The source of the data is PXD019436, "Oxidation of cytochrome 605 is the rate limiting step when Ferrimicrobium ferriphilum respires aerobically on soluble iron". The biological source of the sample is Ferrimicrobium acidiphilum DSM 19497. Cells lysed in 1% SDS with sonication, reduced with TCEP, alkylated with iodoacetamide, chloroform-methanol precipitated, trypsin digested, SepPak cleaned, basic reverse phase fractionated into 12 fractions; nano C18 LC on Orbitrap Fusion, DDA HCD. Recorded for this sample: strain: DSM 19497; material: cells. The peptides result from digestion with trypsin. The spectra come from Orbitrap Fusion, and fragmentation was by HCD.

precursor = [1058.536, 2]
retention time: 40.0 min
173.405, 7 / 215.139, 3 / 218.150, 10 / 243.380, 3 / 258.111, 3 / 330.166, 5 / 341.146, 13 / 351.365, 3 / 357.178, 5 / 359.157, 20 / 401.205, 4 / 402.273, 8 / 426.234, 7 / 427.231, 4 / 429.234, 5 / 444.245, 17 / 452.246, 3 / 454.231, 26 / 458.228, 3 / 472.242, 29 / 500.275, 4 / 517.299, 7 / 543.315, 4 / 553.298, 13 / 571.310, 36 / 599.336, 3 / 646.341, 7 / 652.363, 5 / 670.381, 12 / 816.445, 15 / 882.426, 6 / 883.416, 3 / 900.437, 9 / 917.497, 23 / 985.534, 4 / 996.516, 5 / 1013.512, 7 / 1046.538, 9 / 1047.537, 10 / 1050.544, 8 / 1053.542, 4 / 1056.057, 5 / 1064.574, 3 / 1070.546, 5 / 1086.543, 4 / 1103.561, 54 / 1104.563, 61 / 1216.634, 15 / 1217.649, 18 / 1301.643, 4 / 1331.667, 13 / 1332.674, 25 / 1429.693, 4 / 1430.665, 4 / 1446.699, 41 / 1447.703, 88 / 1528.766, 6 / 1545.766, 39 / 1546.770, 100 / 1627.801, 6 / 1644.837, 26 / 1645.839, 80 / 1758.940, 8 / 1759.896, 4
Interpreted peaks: 1104.563 (y11 M+1), 1103.561 (y11), 1446.699 (y14), 1545.766 (y15), 571.310 (b6), 472.242 (b5), 454.231 (b5-H2O), 1644.837 (y16), 917.497 (y9), 359.157 (b4), 444.245 (a5), 816.445 (y8), 1216.634 (y12), 341.146 (b4-H2O), 1331.667 (y13), 553.298 (b6-H2O), 670.381 (b7), 218.150 (y2), 1047.537 (y10 M+1), 1046.538 (y10), 900.437 (b9), 402.273 (y4), 1013.512 (b10), 517.299 (y5), 646.341 (y6), 1627.801 (y16-NH3), 882.426 (b9-H2O), 652.363 (b7-H2O), 1070.546 (b11), 330.166 (internal DTI), 429.234 (internal DTIV), 401.205 (internal ADTI), 500.275 (y5-NH3), 543.315 (a6), 1086.543 (y11-NH3), 258.111 (b3), 215.139 (internal TI)
Potential peptides:
* AADTIVVDDLGETGLEDAIAK (near certain, 99%)
Modified residues: none
Formula: C90H150N22O36
Theoretical neutral mass: 2115.0583 Da
Bond coverage: 15 of 20
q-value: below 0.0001
Protein: 30S ribosomal protein S1 (rpsA, A0A0D8FSJ1)
Residues: 15-35
Protein's organism: Ferrimicrobium acidiphilum
Measured neutral mass: 2115.057 Da
Order taken from the database: A1-D3, G14-L15, A18-I19, A20-K21